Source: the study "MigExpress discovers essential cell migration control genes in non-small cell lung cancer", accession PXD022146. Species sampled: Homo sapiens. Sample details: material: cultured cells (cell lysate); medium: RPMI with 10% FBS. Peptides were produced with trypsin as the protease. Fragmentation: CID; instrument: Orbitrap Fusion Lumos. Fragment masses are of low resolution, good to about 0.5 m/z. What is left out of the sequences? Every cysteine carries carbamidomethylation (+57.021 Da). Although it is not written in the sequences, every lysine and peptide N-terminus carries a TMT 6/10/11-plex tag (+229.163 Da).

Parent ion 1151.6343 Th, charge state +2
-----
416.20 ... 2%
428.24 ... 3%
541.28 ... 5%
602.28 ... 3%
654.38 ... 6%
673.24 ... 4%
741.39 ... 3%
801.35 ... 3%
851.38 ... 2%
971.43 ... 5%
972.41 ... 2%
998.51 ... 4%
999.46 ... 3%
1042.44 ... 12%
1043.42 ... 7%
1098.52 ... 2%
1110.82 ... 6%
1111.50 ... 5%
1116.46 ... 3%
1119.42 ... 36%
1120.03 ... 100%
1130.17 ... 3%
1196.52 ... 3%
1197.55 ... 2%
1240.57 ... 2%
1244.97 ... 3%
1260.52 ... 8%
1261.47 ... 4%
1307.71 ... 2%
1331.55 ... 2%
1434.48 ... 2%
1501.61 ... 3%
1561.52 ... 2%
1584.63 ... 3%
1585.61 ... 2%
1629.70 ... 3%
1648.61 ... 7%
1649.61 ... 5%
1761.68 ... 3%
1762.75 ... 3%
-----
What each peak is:
416.20,y_3
602.28,y_4
673.24,y_5
801.35,y_6
971.43,y_8
1042.44,y_9
1561.52,y_13
1648.61,y_14
1761.68,y_15
428.24,b_2
541.28,b_3
654.38,b_4
741.39,b_5
998.51,b_7
1260.52,b_9
1331.55,b_10
1501.61,b_12
1629.70,b_13
851.38,b_6-H2O
972.41,y_8 M+1
999.46,b_7 M+1
1043.42,y_9 M+1
1261.47,b_9 M+1
1649.61,y_14 M+1
1762.75,y_15 M+1
First choice: VVLLSQEM(ox)DAGLQAWQLR
Conf.: 99%
Modified residues: oxidation on M8 | Bonds covered: 11 of 17 | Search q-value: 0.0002 | Taxon: Homo sapiens | Order taken from the database: V1-V2, Q6-E7, M8-D9, G11-L12, Q16-R18